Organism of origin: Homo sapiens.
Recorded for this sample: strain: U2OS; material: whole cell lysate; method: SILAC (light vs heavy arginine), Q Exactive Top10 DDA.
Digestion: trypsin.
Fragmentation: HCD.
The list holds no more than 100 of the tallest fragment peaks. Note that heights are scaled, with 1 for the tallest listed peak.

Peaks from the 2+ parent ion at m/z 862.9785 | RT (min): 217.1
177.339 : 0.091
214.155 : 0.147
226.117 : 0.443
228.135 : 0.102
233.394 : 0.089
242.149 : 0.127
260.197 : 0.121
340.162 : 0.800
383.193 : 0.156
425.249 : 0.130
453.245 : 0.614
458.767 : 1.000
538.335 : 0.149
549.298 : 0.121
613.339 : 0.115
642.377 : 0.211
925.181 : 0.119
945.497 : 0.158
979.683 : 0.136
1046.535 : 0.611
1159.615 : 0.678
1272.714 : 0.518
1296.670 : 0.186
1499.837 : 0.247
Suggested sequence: PQNILLTSESPLGDIK
Reliability: high, 99%
Not ruled out: n/a
Modified residues: none; Elemental formula: C76H129N19O26; Calculated monoisotopic mass: 1723.9356 Da; Intensity explained: 69%; Organism: Homo sapiens; Measured neutral mass: 1723.942 Da
Labelled peaks:
260.197 → y2
642.377 → y6
945.497 → y9
1046.535 → y10
1159.615 → y11
1272.714 → y12
1499.837 → y14
226.117 → b2
340.162 → b3
453.245 → b4
549.298 → b5-NH3
425.249 → a4
228.135 → internal NI
383.193 → internal PLGD